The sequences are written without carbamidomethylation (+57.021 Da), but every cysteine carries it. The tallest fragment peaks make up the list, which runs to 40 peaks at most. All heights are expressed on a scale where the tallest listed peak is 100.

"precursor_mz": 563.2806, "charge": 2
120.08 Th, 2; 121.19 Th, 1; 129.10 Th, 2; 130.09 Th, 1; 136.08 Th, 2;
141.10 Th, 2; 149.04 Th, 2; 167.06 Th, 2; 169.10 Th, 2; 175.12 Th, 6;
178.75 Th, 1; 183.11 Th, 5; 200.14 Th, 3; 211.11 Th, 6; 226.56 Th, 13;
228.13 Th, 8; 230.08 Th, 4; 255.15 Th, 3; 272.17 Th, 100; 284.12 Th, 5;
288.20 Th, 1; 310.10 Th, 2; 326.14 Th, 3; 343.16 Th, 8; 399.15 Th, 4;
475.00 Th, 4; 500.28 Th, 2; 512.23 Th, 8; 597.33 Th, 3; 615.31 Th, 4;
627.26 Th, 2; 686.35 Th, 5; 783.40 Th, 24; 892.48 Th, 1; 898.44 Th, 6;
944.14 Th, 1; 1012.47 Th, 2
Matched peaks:
175.12  y1
272.17  y2
500.28  y4
615.31  y5
686.35  y6
783.40  y7
1012.47  y9
228.13  b2
343.16  b3
255.15  y2-NH3
211.11  b2-NH3
326.14  b3-NH3
200.14  a2
141.10  int(PA-CO)
169.10  int(PA)
230.08  int(ND)
284.12  int(DPA)
399.15  int(DPAD)
512.23  int(PADID)
Candidates: {"LNDPADIDPR": "secure, 99%"}
Mods: none | Calculated mass: 1124.5462 Da | Precursor mass error: +0.4 ppm | Intensity explained: 79% | Bond coverage: 8 of 9 | Stretches of unproven order: I7-D8

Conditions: The sample was sourced from Fomitopsis pinicola. Proteolysis was carried out with trypsin. Data were collected on Orbitrap Exploris 480.